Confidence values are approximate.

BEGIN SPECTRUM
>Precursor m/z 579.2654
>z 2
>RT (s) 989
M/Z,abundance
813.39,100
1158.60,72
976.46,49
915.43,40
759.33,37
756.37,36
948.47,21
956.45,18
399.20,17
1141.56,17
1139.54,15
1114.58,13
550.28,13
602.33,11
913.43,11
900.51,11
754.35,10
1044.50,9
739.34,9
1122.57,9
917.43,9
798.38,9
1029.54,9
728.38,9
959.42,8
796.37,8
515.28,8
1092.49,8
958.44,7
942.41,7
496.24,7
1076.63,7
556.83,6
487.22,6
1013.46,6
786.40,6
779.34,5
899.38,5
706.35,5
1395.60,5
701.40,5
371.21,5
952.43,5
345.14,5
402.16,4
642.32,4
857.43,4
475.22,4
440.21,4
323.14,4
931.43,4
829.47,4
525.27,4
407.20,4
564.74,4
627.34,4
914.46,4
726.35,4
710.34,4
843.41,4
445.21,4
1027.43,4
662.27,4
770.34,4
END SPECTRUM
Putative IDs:
1) NQRPPYGYY, high
Modified residues: none; Chemical formula: C54H72N14O15; Calculated monoisotopic mass: 1156.5302 Da; Bond coverage: 6 of 8
Fragment matches: 813.39 [b7+], 976.46 [b8+], 915.43 [y7+], 759.33 [y6+], 756.37 [b6+], 948.47 [a8+], 399.20 [b3+], 739.34 [b6-NH3+], 728.38 [a6+], 959.42 [b8-NH3+], 796.37 [b7-NH3+], 958.44 [b8-H2O+], 371.21 [a3+], 345.14 [y2+], 402.16 [y3+], 407.20 [b7++], 662.27 [y5+]

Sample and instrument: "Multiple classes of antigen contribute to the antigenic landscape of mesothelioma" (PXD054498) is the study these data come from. Organism: Homo sapiens. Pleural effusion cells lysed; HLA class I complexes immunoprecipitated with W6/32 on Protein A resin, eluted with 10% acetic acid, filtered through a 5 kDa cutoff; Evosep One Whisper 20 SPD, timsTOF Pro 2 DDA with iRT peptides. Experimental condition: material: pleural effusion cells; clinical group: epithelioid malignant pleural mesothelioma; extract: HLA class I peptides (W6/32 immunoprecipitation). Data were acquired on peptides that had not been treated with a protease. The mass spectrometer used for acquisition was Bruker Daltonics timsTOF series.